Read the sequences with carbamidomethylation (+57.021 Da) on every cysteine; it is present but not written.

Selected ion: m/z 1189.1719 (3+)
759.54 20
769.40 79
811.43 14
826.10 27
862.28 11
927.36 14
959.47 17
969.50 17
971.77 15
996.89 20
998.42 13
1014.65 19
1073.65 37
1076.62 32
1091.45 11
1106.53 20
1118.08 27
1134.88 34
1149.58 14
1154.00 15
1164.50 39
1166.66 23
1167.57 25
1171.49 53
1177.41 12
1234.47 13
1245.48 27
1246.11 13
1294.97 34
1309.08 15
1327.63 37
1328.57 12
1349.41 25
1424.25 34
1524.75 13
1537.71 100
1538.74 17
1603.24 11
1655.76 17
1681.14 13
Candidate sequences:
1) CGDGQTTEQVGTDTM[Oxidation]TGCIPICPAGEEYVSTSK (fairly confident)
Mods: oxidation on M15 | Monoisotopic mass: 3564.5001 Da | Share of listed intensity explained: 48% | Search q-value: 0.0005
Annotation:
1537.71: y14
769.40: y14 2+
1327.63: y12
1294.97: y24 2+
1076.62: b10
826.10: y15 2+
1245.48: y23 2+
1167.57: y11
1349.41: b13
1166.66: y21 2+
1538.74: y14 isotope
1149.58: y11-H2O
1234.47: b12
1524.75: y28 2+
1328.57: y12 isotope

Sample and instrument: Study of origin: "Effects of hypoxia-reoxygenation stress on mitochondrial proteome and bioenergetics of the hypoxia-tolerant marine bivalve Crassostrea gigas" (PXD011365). Organism of origin: Magallana gigas. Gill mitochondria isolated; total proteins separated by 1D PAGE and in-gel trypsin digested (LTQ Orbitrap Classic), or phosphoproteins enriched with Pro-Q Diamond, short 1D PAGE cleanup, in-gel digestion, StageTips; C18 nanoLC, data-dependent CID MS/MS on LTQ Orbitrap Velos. The sample: material: gill mitochondria; extract: phosphoprotein-enriched mitochondrial proteins. Peptides were produced with trypsin as the protease. Fragment tolerance: 0.5 m/z.